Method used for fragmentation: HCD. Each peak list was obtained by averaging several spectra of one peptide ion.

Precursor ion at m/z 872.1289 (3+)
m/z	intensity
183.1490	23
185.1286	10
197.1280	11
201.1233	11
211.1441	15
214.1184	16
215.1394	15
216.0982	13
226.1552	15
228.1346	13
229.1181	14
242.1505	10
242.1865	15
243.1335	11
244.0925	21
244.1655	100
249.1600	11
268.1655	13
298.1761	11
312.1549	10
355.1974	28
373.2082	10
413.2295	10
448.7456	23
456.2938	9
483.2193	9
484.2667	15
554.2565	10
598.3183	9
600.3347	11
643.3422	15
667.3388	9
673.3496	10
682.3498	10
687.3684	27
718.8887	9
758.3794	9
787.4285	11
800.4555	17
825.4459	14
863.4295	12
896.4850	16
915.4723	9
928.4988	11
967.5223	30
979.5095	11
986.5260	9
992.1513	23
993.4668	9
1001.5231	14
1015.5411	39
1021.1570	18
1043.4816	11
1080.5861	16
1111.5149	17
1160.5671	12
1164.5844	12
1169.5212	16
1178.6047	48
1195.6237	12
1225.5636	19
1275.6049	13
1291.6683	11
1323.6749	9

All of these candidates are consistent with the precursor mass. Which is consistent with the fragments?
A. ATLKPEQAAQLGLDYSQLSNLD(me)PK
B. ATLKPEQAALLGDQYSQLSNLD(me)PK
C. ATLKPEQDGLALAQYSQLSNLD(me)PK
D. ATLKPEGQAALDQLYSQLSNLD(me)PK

Pick D, ATLKPEGQAALDQLYSQLSNLD(me)PK. Totals of matched b and y ions: 9 for A, 9 for B, 9 for C and 18 for D.

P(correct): 99%
Ions assigned: internal-AL (185.13), internal-TL-18 (197.13), internal-LS (201.12), internal-TL (215.14), internal-SQ (216.10), y2-18 (226.16), internal-NL (228.13), internal-LD (229.12), internal-QL (242.15), internal-LK (242.19), internal-LD(me) (243.13), internal-DQ (244.09), y2 (244.17), b3-18 (268.17), y3-18 (355.20), y3 (373.21), b8(2+) (413.23), b9(2+) (448.75), internal-PEGQA (483.22), b10(2+) (484.27), internal-PEGQAA (554.26), b12(2+) (598.32), y5 (600.33), y6 (687.37), b14(2+) (718.89), y7 (800.46), b8 (825.45), b9 (896.49), y8 (928.50), b10 (967.52), y18-17(2+) (979.51), y9 (1015.54), y10 (1178.60), b12 (1195.62), b13 (1323.67)